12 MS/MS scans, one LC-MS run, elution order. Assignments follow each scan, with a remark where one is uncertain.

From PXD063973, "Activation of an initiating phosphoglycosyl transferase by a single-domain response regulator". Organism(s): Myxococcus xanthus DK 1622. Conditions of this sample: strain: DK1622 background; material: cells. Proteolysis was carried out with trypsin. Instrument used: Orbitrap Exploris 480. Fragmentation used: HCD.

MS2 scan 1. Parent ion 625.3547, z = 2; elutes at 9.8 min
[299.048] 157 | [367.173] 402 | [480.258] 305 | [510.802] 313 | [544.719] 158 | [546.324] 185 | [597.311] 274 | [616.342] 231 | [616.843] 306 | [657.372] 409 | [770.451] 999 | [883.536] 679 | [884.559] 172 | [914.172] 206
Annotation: 367.17 (b4) | 480.26 (b5) | 510.80 (y9 2+) | 546.32 (y10 2+) | 616.84 (parent-NH3 2+) | 657.37 (y6) | 770.45 (y7) | 883.54 (y8)
Peptide call: GTAHILAEKGPR, probability 90%

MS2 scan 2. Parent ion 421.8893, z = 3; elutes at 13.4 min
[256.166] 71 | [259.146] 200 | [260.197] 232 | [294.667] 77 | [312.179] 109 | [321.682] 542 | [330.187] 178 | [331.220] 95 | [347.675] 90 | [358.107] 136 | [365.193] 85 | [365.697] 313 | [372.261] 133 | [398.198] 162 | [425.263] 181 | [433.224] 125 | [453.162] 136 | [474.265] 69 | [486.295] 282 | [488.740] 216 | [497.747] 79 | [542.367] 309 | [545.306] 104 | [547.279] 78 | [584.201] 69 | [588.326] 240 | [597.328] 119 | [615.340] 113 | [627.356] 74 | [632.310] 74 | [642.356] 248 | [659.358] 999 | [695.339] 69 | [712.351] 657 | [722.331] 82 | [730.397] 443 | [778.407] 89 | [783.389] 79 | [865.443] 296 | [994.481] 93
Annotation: 372.26 (y3) | 433.22 (y7 2+) | 486.30 (y4) | 488.74 (y8-H2O 2+) | 497.75 (y8 2+) | 547.28 (y9 2+) | 597.33 (y5-H2O) | 615.34 (y5) | 778.41 (y6) | 865.44 (y7) | 994.48 (y8)
Peptide call: GLVESYENPKK, probability 99%
Probably co-isolated: LAAYLHR [z=2] - 256.17 (b3) | 312.18 (y2) | 425.26 (y3) | 588.33 (y4) | 659.36 (y5) | 730.40 (y6)

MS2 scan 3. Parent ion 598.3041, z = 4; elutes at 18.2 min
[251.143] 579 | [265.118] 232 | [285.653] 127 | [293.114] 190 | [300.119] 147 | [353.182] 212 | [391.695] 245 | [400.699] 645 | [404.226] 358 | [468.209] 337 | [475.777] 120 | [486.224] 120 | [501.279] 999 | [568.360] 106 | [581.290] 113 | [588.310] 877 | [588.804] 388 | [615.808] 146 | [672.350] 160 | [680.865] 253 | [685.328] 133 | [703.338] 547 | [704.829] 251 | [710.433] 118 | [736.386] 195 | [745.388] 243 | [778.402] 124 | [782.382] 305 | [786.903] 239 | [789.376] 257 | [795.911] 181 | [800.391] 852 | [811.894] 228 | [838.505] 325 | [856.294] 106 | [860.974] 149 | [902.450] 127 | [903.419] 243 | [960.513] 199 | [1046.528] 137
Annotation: 251.14 (y4 2+) | 285.65 (y5-H2O 2+) | 300.12 (internal-PDS) | 353.18 (b3-H2O) | 391.70 (y7-H2O 2+) | 400.70 (y7 2+) | 404.23 (y3) | 468.21 (b4-H2O) | 486.22 (b4) | 501.28 (y4) | 588.31 (y5) | 615.81 (b11-H2O 2+) | 672.35 (b12-H2O 2+) | 685.33 (y6-H2O) | 703.34 (y6) | 736.39 (b13-H2O 2+) | 745.39 (b13 2+) | 782.38 (y7-H2O) | 786.90 (b14-H2O 2+) | 795.91 (b14 2+) | 800.39 (y7) | 1046.53 (b9-H2O)
Peptide call: ELQDLEAKHPSLQTPDSPTQR, probability 90%

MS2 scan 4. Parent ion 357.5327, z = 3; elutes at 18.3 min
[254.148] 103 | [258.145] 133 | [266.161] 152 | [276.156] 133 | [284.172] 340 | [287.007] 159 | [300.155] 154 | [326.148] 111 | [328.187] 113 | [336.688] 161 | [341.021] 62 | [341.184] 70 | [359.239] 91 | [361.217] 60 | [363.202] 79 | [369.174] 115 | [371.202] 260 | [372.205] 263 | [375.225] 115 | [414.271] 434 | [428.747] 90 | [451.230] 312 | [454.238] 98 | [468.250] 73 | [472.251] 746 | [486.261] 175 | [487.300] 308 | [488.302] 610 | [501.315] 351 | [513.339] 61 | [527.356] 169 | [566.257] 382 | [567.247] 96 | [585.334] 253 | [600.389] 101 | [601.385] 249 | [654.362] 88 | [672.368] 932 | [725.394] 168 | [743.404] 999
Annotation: 266.16 (y2-H2O) | 284.17 (y2) | 300.16 (internal-DLA) | 326.15 (internal-TSH) | 328.19 (b3) | 336.69 (y6 2+) | 363.20 (y7-H2O 2+) | 371.20 (y3) | 372.21 (y7 2+) | 428.75 (y8 2+) | 454.24 (y4-H2O) | 468.25 (b5-H2O) | 472.25 (y4) | 486.26 (b5) | 585.33 (y5) | 654.36 (y6-H2O) | 672.37 (y6) | 725.39 (y7-H2O) | 743.40 (y7)
Peptide call: VDLASITSHK, probability 99%

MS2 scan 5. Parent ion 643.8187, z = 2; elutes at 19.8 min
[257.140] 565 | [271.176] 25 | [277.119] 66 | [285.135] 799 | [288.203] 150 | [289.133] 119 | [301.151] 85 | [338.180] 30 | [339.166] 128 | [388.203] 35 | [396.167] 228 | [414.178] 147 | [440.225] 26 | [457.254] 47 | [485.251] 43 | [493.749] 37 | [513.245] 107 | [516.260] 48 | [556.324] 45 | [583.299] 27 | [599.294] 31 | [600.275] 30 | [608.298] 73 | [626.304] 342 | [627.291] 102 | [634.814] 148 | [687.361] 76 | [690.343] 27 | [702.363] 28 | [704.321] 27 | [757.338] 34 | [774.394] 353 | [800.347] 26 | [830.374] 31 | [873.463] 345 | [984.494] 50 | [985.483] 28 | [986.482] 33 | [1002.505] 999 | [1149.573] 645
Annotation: 257.14 (a2) | 277.12 (internal-FE) | 285.14 (b2) | 301.15 (y3) | 396.17 (b3-H2O) | 414.18 (b3) | 440.23 (y4-NH3) | 457.25 (y4) | 485.25 (a4) | 493.75 (b8 2+) | 513.25 (b4) | 556.32 (y5) | 599.29 (b10 2+) | 600.28 (b5) | 634.81 (parent-H2O 2+) | 687.36 (y6) | 774.39 (y7) | 873.46 (y8) | 984.49 (y9-H2O) | 985.48 (y9-NH3) | 986.48 (b8) | 1002.51 (y9) | 1149.57 (y10)
Peptide call: HFEVSMVRPNA, probability 99%

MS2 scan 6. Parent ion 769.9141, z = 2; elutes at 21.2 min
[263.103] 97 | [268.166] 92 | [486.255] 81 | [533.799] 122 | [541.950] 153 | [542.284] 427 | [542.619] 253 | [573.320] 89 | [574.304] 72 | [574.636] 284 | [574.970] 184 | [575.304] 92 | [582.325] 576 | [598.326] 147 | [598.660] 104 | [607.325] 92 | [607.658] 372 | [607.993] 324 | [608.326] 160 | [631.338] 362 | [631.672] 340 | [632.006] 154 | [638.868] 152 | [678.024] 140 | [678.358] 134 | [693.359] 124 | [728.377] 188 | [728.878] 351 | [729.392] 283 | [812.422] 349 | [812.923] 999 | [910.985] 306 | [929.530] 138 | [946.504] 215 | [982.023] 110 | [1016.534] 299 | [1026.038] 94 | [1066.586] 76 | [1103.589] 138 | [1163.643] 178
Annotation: 263.10 (b2) | 486.26 (y4-H2O) | 533.80 (y9 2+) | 573.32 (y10-H2O 2+) | 582.33 (y10 2+) | 638.87 (y11 2+) | 929.53 (y8) | 1066.59 (y9) | 1163.64 (y10)
Peptide call: FDIPHSLPKEEVK, probability 90%

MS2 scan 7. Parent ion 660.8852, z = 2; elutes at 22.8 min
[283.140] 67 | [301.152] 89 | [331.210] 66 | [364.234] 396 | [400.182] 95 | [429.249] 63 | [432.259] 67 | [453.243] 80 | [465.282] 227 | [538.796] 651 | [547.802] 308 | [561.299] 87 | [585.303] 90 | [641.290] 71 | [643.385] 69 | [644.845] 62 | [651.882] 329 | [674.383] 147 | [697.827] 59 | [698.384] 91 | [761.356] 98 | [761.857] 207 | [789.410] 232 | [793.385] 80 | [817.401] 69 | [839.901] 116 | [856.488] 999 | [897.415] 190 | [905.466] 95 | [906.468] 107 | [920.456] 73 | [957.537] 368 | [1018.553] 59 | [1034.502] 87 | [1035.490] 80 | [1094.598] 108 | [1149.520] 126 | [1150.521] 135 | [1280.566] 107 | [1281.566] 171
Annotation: 331.21 (y3) | 364.23 (b3) | 465.28 (b4) | 538.80 (y10-H2O 2+) | 547.80 (y10 2+) | 651.88 (parent-H2O 2+) | 856.49 (y8) | 957.54 (y9) | 1094.60 (y10)
Peptide call: LIHTPVSLEVGR, probability 90%
Probably co-isolated: GKDGVGAIMDNMDLEREK [z=3] - 301.15 (b3) | 432.26 (y3) | 561.30 (y4) | 585.30 (b7) | 674.38 (y5) | 698.38 (b8) | 789.41 (y6) | 920.46 (y7) | 1149.52 (y9) | 1280.57 (y10)

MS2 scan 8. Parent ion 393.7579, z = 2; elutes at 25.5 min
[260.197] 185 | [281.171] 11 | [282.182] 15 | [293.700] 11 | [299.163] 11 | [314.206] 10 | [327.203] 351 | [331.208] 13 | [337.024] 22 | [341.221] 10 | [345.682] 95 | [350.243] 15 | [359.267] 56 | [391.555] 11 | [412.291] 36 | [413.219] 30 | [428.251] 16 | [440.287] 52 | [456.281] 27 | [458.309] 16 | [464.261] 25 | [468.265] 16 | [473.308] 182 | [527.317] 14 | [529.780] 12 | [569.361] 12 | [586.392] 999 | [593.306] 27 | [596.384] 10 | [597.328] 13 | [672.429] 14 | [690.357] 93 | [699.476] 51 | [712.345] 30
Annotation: 260.20 (y2) | 293.70 (y5 2+) | 314.21 (b3) | 327.20 (internal-LNV) | 341.22 (internal-LLN) | 350.24 (y6 2+) | 359.27 (y3) | 428.25 (b4) | 440.29 (internal-LLNV) | 456.28 (y4-NH3) | 473.31 (y4) | 527.32 (b5) | 569.36 (y5-NH3) | 586.39 (y5) | 699.48 (y6)
Peptide call: SLLNVIK, probability 99%

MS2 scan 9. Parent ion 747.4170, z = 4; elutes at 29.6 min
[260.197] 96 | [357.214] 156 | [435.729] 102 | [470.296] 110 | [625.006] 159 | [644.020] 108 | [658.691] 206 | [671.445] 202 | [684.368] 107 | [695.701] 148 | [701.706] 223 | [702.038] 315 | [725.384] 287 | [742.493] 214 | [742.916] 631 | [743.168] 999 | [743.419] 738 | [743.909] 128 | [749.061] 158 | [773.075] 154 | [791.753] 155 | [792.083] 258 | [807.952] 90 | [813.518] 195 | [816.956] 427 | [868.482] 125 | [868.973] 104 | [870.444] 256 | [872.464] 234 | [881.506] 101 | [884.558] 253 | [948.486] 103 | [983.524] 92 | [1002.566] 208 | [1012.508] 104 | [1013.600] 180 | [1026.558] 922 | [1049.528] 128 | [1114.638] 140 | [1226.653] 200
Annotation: 260.20 (y2) | 357.21 (internal-IGSV) | 435.73 (b7 2+) | 625.01 (b17 3+) | 658.69 (b18 3+) | 671.45 (y7) | 684.37 (b6) | 701.71 (b19 3+) | 702.04 (b19 3+ M+1) | 725.38 (b20 3+) | 742.92 (parent-H2O 4+) | 743.17 (parent-NH3 4+) | 743.42 (parent-NH3 4+ M+1) | 749.06 (b21 3+) | 791.75 (b23 3+) | 792.08 (b23 3+ M+1) | 807.95 (y17-H2O 2+) | 813.52 (y9) | 816.96 (y17 2+) | 868.48 (b16 2+) | 870.44 (b7) | 884.56 (y10) | 983.52 (b8) | 1002.57 (y21 2+) | 1013.60 (y11) | 1114.64 (y12) | 1226.65 (b11)
Peptide call: TSERPLWIGSVKPNIGHTEAAAGIAGLIK, probability 99%

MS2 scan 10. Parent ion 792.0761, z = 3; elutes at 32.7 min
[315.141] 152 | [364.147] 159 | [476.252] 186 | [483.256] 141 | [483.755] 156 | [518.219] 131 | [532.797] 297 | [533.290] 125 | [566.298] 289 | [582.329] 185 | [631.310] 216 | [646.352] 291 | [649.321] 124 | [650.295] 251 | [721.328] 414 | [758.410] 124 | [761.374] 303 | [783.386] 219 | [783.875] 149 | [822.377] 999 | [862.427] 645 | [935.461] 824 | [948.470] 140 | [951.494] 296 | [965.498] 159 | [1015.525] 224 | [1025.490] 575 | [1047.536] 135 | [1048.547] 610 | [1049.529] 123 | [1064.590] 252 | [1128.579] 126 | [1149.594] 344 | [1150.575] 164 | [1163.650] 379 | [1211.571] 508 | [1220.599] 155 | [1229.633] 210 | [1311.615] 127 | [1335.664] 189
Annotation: 476.25 (y4) | 483.26 (b9 2+) | 483.76 (b9 2+ M+1) | 532.80 (b10 2+) | 582.33 (b11 2+) | 646.35 (y6) | 761.37 (y7) | 862.43 (y8) | 1015.53 (y18-NH3 2+) | 1025.49 (y9) | 1064.59 (b10) | 1163.65 (b11) | 1211.57 (y10)
Peptide call: QAQLRPGDVVVWYTDGLTEAR, probability 90%

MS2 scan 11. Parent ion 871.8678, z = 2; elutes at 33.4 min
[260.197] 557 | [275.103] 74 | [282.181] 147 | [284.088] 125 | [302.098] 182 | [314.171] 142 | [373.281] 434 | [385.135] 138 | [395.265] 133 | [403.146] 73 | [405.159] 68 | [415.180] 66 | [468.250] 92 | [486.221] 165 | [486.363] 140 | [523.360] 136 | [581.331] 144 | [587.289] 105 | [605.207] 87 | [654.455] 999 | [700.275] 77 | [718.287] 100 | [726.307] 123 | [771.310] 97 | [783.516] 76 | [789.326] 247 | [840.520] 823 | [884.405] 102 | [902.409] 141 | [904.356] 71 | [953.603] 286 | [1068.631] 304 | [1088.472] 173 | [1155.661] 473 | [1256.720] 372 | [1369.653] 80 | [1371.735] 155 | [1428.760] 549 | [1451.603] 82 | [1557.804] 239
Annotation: 405.16 (b3) | 726.31 (b13 2+) | 1451.60 (b13)
Peptide call: C(+57.02)PFGDKPWGSFGDWS, probability 60%; alternatively none of these, probability 40%

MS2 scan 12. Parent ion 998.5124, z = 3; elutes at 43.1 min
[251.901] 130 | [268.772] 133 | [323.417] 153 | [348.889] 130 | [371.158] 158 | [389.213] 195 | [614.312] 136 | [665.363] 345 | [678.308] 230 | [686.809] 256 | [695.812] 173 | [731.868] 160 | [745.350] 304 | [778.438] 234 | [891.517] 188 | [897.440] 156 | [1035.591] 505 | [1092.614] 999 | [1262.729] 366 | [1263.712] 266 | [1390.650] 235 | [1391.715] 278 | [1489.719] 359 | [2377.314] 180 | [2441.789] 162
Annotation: 389.21 (y3) | 665.36 (y5) | 686.81 (b14-H2O 2+) | 695.81 (b14 2+) | 745.35 (b15 2+) | 778.44 (y6) | 891.52 (y7) | 897.44 (b9) | 1035.59 (y9) | 1092.61 (y10) | 1262.73 (y12) | 1390.65 (b14) | 1489.72 (b15)
Peptide call: AADPERGSLGEGSYVLEGIGGSLLYLVDR, probability 90%